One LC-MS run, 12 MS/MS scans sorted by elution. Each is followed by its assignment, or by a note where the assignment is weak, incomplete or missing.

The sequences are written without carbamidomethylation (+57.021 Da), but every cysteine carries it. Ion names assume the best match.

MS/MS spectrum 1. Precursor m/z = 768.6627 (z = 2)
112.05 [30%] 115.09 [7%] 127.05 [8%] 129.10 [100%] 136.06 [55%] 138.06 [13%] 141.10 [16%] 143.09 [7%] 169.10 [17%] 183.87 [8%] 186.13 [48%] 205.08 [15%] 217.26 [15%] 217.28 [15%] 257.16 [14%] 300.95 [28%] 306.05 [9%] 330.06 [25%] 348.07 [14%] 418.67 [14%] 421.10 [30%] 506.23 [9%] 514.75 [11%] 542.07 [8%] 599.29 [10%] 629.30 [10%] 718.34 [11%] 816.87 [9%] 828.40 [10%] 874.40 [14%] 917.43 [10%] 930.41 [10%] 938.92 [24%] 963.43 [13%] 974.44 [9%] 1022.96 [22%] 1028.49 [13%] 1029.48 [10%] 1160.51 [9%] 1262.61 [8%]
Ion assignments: -
Peptide call: no peptide assigned

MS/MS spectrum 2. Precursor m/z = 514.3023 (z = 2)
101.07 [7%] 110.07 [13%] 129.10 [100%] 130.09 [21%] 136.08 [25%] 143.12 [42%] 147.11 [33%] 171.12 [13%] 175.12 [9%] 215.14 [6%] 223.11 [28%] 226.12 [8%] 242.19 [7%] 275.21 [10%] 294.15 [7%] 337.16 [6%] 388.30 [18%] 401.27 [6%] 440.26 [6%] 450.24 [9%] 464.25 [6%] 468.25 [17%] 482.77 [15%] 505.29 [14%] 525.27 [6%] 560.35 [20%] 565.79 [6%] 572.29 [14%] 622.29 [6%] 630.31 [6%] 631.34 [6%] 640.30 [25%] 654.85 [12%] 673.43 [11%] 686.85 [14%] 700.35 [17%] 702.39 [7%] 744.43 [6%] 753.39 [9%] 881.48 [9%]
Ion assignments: -
Peptide call: no reliable match

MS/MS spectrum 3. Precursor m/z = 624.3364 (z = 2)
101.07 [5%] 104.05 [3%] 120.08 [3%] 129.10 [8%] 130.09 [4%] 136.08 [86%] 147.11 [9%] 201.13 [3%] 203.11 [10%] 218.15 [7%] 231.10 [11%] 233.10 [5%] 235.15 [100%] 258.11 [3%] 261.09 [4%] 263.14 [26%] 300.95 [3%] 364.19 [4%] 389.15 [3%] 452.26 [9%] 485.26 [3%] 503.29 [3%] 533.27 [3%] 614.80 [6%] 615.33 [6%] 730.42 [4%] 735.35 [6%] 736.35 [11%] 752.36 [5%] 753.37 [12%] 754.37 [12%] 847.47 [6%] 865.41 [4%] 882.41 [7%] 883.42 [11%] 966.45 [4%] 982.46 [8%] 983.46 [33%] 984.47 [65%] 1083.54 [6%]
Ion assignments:
* 147.11 = y1 +K
* 847.47 = y7
* 130.09 = y1-NH3
* 1083.54 = b10-H2O
* 615.33 = precursor-H2O++
Peptide call: ESAIDTLNKEK [speculative, 35%]

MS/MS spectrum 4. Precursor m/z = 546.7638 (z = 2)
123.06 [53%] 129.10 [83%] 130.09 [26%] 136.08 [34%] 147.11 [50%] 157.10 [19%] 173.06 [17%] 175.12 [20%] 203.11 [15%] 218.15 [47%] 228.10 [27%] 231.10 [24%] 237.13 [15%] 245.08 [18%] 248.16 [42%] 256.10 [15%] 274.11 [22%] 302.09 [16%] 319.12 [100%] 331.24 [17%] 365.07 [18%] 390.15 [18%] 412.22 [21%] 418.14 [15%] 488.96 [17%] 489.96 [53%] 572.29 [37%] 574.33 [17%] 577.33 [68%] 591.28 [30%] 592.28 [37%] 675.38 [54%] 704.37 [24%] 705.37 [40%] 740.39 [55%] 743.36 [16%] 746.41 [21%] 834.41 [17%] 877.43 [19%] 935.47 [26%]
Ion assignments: -
Peptide call: unassigned

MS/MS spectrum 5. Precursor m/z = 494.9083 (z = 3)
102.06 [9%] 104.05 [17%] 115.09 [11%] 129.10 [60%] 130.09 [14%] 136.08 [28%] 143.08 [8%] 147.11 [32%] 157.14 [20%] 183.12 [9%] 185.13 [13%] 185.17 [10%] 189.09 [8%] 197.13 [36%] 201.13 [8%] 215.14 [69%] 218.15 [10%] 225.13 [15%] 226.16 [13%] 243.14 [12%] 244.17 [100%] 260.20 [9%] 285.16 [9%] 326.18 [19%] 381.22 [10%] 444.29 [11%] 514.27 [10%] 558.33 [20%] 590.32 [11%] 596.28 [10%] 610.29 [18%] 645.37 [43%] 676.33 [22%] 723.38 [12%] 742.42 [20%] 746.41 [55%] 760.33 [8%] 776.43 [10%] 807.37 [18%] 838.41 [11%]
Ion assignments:
* 147.11 = y1 +K
* 218.15 = y2 +A
* 381.22 = y3 +Y
* 610.29 = y5 +ND
* 723.38 = y6 +L
* 838.41 = y7 +D
* 143.08 = b2 +AA
* 514.27 = b5 +KEN
* 760.33 = b7 +MD
* 129.10 = y1-H2O
* 130.09 = y1-NH3
* 201.13 = y2-NH3
* 115.09 = a2
* 102.06 = Imm-E
* 104.05 = Imm-M
* 136.08 = Imm-Y
Peptide call: AAKENMDLNDYAK [firm, 99%]
Monoisotopic mass: 1481.6820 Da
Precursor error: +14.2 ppm
Share of listed intensity explained: 32%
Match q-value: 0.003
Protein: Ribosomal protein L11 methyltransferase (prmA, A0AAW8RA66)

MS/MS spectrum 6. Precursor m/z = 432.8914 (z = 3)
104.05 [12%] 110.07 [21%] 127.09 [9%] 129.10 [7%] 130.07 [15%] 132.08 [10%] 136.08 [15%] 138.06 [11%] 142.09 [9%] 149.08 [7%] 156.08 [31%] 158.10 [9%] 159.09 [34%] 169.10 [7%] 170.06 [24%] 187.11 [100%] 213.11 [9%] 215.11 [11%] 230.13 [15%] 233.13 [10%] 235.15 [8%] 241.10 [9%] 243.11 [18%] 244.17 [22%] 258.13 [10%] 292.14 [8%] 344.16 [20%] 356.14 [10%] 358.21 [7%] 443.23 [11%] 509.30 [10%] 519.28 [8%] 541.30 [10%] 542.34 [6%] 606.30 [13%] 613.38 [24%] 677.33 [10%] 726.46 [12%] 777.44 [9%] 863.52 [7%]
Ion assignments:
* 777.44 = y6
* 519.28 = y8++ +PY
* 104.05 = Imm-M
* 136.08 = Imm-Y
Peptide call: MQPYLETMKR [tentative, 40%]

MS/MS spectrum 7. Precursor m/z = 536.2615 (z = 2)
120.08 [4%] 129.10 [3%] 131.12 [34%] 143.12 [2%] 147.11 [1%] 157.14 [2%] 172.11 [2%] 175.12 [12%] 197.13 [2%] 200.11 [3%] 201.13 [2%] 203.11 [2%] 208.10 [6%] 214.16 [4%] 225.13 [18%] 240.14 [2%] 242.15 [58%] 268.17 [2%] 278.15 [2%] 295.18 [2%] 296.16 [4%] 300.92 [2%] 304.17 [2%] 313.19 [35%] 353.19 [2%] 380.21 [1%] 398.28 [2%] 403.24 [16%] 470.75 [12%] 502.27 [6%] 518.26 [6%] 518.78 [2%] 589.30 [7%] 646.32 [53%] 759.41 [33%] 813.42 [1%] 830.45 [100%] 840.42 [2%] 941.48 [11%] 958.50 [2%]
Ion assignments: -
Peptide call: no confident match

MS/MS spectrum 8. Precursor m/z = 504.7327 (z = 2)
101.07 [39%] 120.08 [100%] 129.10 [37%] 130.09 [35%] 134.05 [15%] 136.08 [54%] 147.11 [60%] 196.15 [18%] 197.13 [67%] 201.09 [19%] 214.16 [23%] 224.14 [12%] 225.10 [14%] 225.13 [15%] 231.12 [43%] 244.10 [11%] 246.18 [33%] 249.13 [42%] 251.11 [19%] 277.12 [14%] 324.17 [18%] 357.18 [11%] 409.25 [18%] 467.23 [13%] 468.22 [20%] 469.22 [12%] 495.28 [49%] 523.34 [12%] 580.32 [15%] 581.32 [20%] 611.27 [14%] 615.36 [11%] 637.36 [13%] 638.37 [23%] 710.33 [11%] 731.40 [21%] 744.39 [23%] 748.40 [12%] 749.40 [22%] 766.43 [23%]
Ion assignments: -
Peptide call: no reliable match

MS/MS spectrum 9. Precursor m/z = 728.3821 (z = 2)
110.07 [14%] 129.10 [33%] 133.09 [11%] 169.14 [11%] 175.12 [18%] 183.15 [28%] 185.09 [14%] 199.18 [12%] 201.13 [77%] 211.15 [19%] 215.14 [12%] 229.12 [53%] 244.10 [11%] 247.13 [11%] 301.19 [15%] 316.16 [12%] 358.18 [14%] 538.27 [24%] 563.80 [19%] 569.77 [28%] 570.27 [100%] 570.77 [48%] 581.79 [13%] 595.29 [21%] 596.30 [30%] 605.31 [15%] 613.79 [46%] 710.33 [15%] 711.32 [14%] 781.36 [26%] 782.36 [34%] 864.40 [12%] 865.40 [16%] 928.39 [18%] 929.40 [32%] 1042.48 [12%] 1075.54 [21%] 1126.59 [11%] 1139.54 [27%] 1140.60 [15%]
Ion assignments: -
Peptide call: unidentified

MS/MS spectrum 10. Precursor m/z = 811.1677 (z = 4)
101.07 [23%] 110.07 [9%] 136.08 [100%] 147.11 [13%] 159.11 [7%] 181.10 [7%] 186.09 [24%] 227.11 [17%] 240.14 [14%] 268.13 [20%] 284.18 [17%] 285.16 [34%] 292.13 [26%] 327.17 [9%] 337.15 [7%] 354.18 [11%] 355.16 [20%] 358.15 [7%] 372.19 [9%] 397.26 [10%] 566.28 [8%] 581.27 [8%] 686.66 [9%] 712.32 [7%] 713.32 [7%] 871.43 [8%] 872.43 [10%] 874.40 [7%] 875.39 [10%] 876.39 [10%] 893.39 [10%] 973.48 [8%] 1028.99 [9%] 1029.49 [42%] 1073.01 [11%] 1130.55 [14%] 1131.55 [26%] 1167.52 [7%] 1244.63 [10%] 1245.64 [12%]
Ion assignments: -
Peptide call: no reliable match

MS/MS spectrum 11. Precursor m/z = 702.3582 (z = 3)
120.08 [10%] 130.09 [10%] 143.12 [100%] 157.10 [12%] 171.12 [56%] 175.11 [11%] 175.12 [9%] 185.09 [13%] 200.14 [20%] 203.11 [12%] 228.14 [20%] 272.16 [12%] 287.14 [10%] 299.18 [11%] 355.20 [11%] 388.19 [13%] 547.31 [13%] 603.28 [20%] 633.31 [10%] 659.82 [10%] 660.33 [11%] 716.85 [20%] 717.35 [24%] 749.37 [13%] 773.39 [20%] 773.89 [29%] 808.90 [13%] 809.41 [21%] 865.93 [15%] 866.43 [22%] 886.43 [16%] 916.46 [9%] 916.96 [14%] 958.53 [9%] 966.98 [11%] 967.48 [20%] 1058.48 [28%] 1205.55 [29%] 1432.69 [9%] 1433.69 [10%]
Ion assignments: -
Peptide call: unidentified

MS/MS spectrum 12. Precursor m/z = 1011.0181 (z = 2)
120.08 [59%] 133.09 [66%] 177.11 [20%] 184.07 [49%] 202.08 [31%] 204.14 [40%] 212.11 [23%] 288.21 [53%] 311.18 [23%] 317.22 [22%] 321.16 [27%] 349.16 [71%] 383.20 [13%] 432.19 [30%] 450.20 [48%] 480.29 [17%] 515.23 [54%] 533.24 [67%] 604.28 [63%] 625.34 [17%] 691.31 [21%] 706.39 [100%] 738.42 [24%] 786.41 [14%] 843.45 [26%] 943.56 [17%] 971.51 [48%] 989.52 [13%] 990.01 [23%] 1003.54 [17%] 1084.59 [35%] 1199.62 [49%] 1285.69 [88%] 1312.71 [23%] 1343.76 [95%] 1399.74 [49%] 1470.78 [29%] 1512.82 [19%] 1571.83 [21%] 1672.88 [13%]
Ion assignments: -
Peptide call: none found

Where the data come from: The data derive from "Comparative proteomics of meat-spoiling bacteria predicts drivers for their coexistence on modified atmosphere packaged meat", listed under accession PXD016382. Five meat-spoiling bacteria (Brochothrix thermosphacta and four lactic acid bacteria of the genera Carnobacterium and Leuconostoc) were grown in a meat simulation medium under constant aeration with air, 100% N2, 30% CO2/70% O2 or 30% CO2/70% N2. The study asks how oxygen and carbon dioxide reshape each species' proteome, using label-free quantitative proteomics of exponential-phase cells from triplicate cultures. Sample conditions: material: bacterial cells; medium: meat simulation medium; time: exponential growth phase. Peptides were produced with trypsin as the protease. Precursors were fragmented using HCD; instrument: Q Exactive HF-X.